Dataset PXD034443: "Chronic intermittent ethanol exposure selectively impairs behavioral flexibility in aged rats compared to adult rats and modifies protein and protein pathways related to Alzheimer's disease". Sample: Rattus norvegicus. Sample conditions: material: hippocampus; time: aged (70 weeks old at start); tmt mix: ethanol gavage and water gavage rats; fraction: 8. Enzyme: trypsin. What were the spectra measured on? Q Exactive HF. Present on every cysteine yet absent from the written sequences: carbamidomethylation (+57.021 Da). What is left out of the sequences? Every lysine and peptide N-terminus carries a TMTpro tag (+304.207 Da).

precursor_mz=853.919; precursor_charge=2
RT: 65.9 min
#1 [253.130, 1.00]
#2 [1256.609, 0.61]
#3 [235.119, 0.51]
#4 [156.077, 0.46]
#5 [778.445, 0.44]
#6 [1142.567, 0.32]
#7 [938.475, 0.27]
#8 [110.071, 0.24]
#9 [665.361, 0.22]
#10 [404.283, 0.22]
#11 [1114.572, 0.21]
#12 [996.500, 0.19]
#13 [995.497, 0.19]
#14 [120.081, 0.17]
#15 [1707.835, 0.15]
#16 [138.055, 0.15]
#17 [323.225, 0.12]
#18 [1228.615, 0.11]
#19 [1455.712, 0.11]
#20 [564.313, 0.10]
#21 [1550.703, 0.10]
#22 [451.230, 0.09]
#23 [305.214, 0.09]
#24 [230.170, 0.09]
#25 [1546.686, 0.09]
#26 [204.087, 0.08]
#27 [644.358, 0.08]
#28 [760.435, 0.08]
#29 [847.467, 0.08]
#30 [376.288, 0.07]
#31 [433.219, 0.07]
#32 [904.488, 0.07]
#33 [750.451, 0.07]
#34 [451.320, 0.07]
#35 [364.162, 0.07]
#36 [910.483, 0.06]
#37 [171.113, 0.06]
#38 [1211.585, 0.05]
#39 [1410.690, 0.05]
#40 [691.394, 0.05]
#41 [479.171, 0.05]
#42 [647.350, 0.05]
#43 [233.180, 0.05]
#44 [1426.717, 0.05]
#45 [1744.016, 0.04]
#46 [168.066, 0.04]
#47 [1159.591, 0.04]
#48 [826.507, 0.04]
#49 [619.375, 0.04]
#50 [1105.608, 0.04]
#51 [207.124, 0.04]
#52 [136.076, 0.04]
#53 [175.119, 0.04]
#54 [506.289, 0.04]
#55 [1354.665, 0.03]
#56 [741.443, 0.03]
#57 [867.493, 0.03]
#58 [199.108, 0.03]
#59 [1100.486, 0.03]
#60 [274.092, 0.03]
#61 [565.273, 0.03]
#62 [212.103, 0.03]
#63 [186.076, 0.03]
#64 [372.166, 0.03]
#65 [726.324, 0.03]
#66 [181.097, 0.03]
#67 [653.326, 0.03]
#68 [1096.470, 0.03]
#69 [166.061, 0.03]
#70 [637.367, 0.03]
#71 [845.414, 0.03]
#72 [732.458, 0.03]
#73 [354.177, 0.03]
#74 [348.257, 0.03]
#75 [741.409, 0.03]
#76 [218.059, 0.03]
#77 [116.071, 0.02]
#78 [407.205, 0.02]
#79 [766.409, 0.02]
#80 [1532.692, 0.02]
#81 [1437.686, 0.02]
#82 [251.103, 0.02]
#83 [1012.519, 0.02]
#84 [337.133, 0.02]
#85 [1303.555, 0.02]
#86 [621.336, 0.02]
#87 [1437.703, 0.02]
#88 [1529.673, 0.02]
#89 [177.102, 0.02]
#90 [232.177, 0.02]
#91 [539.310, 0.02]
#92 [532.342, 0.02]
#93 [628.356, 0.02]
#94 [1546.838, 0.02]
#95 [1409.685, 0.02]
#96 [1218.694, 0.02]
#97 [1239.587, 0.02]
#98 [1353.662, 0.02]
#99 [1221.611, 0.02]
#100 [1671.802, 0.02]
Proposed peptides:
1. VCTLCGFNPTPH - 99%
Molecular formula: C68[13C]7H116N18[15N]2O21S2
Matched intensity: 70%
Specificity: one end was not made by the enzyme
What each peak is:
ion	m/z
y2	253.130
b8	1256.609
y2-H2O	235.119
y1	156.077
b4	778.445
b7	1142.567
b5	938.475
imm. H	110.071
b3	665.361
b1	404.283
a7	1114.572
b6 isotope	996.500
b6	995.497
imm. F	120.081
a8	1228.615
b2	564.313
y4	451.230
cleaved tag	305.214
b4-H2O	760.435
a1	376.288
y4-H2O	433.219
a4	750.451
a5	910.483
PT-CO internal	171.113
CGFN internal	479.171
b3-H2O	647.350
b9 isotope	1354.665
PT internal	199.108
y5	565.273
NP internal	212.103
PT-H2O internal	181.097
a3	637.367
precursor-NH3^2+	845.414
y3	354.177
CG internal	218.059
b10-NH3	1437.686
y11	1303.555
b8-NH3	1239.587
b9	1353.662